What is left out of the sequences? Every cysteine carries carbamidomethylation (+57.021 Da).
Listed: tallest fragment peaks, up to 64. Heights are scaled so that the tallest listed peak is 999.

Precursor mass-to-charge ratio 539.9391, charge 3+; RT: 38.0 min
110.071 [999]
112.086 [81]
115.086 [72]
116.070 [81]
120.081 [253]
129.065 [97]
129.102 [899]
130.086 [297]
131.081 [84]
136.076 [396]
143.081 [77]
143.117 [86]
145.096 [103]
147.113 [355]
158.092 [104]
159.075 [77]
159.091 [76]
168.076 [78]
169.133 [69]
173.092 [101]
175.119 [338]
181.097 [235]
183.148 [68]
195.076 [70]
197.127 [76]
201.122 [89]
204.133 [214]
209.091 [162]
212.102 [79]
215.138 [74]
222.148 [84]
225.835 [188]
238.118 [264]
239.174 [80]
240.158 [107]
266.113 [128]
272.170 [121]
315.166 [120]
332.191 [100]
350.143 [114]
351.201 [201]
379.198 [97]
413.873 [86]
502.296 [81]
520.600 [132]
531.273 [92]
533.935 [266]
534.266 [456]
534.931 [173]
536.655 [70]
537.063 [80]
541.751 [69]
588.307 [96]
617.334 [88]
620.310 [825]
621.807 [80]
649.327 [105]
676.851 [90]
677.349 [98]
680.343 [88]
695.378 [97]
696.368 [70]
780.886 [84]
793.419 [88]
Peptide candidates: {"GQ[Ammonia-loss]PLPDHLQM[Oxidation]AVQGK": 0.70}
Neutral mass: 1616.795 Da
Peak annotations:
110.07 immonium H
129.10 y1-H2O+
620.31 y11++
534.27 prec-NH3+++
147.11 y1+
130.09 y1-NH3+
533.94 prec-H2O+++
238.12 a3+
181.10 int Q[Ammonia-loss]P-CO
204.13 y2+
351.20 a4+
209.09 int Q[Ammonia-loss]P
266.11 b3+
315.17 y3-NH3+
350.14 int PDH
649.33 y6+
332.19 y3+
677.35 y12++ isotope
379.20 b4+
588.31 y11-CH4SO++
676.85 y12++
780.89 y14++
502.30 y5+

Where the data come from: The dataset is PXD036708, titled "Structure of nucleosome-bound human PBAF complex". The specimen is from Homo sapiens. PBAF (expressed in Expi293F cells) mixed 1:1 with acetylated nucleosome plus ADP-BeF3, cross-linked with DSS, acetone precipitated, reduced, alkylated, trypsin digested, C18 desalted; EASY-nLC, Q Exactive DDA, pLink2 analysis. Conditions of this sample: strain: Expi293F; material: purified recombinant PBAF complex bound to acetylated nucleosome; treatment: DSS cross-linking with ADP-BeF3. Enzyme used for proteolysis: trypsin. Recorded with HCD fragmentation (instrument: Q Exactive).